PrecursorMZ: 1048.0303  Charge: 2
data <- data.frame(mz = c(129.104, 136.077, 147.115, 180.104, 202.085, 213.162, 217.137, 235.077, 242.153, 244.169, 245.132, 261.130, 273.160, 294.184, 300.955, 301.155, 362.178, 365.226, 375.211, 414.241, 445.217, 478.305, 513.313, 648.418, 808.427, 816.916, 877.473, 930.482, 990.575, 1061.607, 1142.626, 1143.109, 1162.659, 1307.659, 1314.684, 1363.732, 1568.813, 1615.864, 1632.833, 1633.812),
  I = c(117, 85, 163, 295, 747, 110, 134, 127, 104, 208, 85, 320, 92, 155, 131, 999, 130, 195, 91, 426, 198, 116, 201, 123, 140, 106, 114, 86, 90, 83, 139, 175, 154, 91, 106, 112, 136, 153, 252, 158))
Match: IM[Oxidation]TTPDIDLM[Oxidation]VLDVMMPK
Probability: 0.50
Other contenders: IM[Oxidation]TTPDIDLMVLDVM[Oxidation]MPK, probability 0.40
The peaks do not settle the modification site.
Protein match: DNA-binding response regulator (CKN69_02340, A0A2R8A4P0)
Location: 40-57
Protein's organism: Carnobacterium divergens
Neutral mass: 2094.046 Da
Assigned peaks under the best match:
ion	m/z
b_2	261.130
y_14	1632.833
y_2	244.169
b_4-H2O	445.217
y_1	147.115
b_3	362.178
y_1-H2O	129.104
y_14²⁺	816.916
y_11	1307.659
y_3	375.211
Apparently also in the isolation window: SNVLVLDDPTNHLDLESITALNDGLIAFK [z=3] - b_2 202.085, y_2 294.184, b_3 301.155, y_3 365.226, b_4 414.241, b_5 513.313, y_6 648.418, y_9 990.575, y_10 1061.607, y_11 1162.659

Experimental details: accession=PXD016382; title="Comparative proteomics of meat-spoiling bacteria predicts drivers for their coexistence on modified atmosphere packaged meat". Sample conditions: material: bacterial cells; medium: meat simulation medium; time: exponential growth phase. The enzyme used for digestion was trypsin. Fragmentation by HCD; spectra measured on Q Exactive HF-X.